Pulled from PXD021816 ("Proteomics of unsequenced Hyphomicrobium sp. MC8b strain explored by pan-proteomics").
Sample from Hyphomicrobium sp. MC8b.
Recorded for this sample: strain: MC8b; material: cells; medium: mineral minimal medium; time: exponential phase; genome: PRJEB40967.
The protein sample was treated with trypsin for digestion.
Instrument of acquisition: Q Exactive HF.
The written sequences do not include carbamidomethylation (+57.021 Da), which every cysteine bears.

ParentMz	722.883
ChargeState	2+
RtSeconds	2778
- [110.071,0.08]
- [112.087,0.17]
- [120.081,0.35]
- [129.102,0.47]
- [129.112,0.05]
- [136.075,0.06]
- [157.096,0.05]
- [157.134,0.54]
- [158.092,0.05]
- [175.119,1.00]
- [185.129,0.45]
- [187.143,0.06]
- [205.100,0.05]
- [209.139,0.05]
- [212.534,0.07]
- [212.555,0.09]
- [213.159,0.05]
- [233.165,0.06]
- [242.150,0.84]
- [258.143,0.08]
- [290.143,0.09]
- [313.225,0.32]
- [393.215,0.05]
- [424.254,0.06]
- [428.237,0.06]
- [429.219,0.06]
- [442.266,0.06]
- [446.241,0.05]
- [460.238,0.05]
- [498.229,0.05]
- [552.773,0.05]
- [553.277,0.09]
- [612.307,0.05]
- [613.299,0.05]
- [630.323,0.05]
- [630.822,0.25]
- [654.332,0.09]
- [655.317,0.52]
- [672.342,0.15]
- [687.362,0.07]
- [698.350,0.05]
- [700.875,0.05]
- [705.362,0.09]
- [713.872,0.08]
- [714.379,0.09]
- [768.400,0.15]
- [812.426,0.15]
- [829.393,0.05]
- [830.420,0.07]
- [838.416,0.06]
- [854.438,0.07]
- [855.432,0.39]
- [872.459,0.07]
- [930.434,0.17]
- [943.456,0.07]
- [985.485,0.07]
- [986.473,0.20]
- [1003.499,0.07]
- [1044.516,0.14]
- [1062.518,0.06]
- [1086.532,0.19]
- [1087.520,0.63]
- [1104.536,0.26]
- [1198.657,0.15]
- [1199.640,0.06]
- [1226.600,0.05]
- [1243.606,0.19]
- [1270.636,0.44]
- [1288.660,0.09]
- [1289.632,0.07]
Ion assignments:
* 175.119 = y1
* 290.143 = y2
* 446.241 = y3
* 672.342 = y5
* 393.215 = y6(2+)
* 872.459 = y7
* 1003.499 = y8
* 1104.536 = y9
* 552.773 = y9(2+)
* 630.822 = y11(2+)
* 687.362 = y12(2+)
* 185.129 = b2
* 242.150 = b3
* 442.266 = b5
* 1270.636 = b12
* 158.092 = y1-NH3
* 428.237 = y3-H2O
* 429.219 = y3-NH3
* 654.332 = y5-H2O
* 655.317 = y5-NH3
* 768.400 = y6-NH3
* 854.438 = y7-H2O
* 855.432 = y7-NH3
* 985.485 = y8-H2O
* 986.473 = y8-NH3
* 1086.532 = y9-H2O
* 1087.520 = y9-NH3
* 1243.606 = y11-NH3
* 424.254 = b5-H2O
* 157.134 = a2
* 713.872 = prec-H2O(2+)
* 129.102 = int GV-CO
* 157.096 = int GV
* 258.143 = int GVT
* 498.229 = int PERD
* 112.087 = immonium R-NH3
* 129.112 = immonium R
* 714.379 = prec-H2O(2+) iso1
Leading candidate: ALGVTMSLPERDR
Confidence in the match: near certain, 99%
Elemental formula: C60H105N19O20S | Explained intensity: 74% | Backbone bonds with an ion: 11 of 12 | Order taken from the database: P9-E10